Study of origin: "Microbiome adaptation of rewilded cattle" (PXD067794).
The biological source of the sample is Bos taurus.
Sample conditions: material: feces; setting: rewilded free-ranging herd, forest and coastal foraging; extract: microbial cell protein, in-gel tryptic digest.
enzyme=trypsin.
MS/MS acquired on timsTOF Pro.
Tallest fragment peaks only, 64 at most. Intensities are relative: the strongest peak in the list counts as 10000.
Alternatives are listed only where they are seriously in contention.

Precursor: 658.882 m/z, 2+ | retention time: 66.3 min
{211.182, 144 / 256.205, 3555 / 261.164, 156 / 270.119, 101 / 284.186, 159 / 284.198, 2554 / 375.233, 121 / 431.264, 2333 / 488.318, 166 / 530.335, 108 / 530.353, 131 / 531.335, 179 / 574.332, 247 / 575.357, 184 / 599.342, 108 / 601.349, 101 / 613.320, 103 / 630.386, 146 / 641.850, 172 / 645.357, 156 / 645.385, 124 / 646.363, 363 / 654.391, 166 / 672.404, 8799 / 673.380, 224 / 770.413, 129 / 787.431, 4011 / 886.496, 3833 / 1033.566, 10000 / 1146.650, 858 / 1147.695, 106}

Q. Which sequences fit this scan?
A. [Carbamidomethyl]-ILFVDPSLTVR, probability 85%

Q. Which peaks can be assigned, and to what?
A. {"256.205": "a2", "284.198": "b2", "375.233": "y3", "431.264": "b3", "488.318": "y4", "530.335": "b4", "575.357": "y5", "645.357": "b5", "654.391": "y6-H2O", "672.404": "y6", "770.413": "y7-NH3", "787.431": "y7", "886.496": "y8", "1033.566": "y9", "1146.650": "y10"}

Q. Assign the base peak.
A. The peak at m/z 1033.566 is assigned to y9, which represents the last 9 residues (FVDPSLTVR), charge 1+.